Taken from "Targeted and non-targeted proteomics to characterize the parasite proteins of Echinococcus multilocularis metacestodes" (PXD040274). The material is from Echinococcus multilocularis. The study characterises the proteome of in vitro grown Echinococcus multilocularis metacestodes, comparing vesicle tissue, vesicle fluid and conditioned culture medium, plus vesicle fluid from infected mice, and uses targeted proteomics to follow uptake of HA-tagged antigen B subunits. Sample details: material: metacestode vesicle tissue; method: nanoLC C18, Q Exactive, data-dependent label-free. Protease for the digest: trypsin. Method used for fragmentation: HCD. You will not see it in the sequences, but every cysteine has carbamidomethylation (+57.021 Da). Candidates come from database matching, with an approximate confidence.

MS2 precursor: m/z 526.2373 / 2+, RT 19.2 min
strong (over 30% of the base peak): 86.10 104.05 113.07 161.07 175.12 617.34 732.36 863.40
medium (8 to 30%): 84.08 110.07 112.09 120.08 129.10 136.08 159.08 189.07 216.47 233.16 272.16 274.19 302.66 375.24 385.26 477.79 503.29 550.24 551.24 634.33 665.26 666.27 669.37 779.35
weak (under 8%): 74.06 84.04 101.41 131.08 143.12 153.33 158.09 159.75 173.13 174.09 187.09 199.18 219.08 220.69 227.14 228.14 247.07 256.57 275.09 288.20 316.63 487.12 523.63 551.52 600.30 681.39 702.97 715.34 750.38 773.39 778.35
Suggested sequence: GMMDNQSIR
Confidence: secure
PTMs: none | Formula: C40H70N14O15S2 | Precursor mass error: +1.3 ppm | Bonds covered: 7 of 8 | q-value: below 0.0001 | Protein: DnaJ subfamily A (EmuJ_000101800, A0A087VYQ3) | Neutral mass: 1050.460 Da | Residues the ladder does not order: G1-M2
Fragment matches: 175.12 -> y1, 288.20 -> y2, 375.24 -> y3, 503.29 -> y4, 617.34 -> y5, 732.36 -> y6, 863.40 -> y7, 189.07 -> b2, 158.09 -> y1-NH3, 715.34 -> y6-NH3, 161.07 -> a2, 219.08 -> MD-CO internal, 247.07 -> MD internal, 84.04 -> immonium Q-NH3, 86.10 -> immonium L/I, 104.05 -> immonium M, 112.09 -> immonium R-NH3